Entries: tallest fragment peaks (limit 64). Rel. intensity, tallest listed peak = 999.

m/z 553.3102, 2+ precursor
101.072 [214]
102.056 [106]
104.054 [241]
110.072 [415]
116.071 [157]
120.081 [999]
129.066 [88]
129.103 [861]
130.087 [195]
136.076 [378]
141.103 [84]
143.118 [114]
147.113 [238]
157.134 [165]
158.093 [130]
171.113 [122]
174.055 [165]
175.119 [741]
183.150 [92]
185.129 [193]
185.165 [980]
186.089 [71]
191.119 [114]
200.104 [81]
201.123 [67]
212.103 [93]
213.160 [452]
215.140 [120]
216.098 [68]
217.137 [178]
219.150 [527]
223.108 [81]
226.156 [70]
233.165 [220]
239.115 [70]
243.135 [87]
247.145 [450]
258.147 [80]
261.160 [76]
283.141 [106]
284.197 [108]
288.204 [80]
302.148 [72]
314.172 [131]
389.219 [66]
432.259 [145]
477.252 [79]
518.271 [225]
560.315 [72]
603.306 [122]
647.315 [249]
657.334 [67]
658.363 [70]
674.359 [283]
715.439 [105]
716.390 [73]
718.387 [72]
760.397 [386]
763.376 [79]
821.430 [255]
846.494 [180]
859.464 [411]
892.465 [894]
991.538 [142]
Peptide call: IVAFNQSGIR at M+1, probable, 90%; VFVIETQGGR, outside chance, 5%
The evidence is split between these peptides.
Explained intensity: 45% | Measured neutral mass: 1104.606 Da (M+1 peak)
Annotated peaks for the leading candidate:
101.072 imm(Q)
120.081 imm(F)
143.118 internal VA-CO
158.093 y1-NH3
171.113 internal VA
175.119 y1
185.165 a2
213.160 b2
216.098 internal QS
258.147 internal SGI
284.197 b3
288.204 y2
432.259 y4
560.315 y5
657.334 y6-NH3
674.359 y6
760.397 b7
821.430 y7
892.465 y8
991.538 y9

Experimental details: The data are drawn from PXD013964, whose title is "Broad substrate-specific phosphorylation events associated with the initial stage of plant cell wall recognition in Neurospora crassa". Sample species: Neurospora crassa. Recorded for this sample: strain: FGSC 2489; genotype: wild type; medium: Vogel's salts, pre-grown on 2% sucrose; treatment: cellobiose; dose: 0.5%; time: 2 minute. The digestion used trypsin. For these measurements the instrument was Q Exactive.